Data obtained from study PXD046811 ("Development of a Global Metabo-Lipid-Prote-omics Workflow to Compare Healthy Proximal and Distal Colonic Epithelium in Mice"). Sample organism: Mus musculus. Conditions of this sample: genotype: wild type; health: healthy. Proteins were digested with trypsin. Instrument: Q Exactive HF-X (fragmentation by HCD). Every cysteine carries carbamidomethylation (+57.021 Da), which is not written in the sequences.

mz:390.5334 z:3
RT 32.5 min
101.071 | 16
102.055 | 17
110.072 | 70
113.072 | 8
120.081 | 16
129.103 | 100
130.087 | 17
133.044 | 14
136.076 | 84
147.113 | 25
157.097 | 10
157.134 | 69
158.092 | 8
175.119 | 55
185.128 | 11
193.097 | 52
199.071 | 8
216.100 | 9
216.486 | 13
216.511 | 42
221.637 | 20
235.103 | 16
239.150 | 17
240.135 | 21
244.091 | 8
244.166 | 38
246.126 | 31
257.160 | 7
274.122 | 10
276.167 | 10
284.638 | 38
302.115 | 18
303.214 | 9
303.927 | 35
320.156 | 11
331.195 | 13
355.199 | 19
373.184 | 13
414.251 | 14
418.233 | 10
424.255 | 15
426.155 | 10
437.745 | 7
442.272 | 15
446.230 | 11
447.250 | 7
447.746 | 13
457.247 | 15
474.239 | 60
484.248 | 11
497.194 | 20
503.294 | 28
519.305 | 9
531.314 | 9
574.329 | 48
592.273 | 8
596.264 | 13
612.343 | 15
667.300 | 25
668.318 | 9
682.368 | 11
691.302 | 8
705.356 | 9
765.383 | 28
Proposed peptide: AGHCAVAINTR (firm)
Theoretical neutral mass: 1168.5771 Da
Mass error: +1.1 ppm
Taxon: Mus musculus
Explained peaks:
m/z 101.071: a2
m/z 110.072: imm. H
m/z 133.044: imm. C(cam)
m/z 158.092: y1-NH3
m/z 175.119: y1
m/z 276.167: y2
m/z 373.184: y3-NH3
m/z 426.155: b4
m/z 497.194: b5
m/z 503.294: y4
m/z 574.329: y5
m/z 596.264: b6
m/z 667.300: b7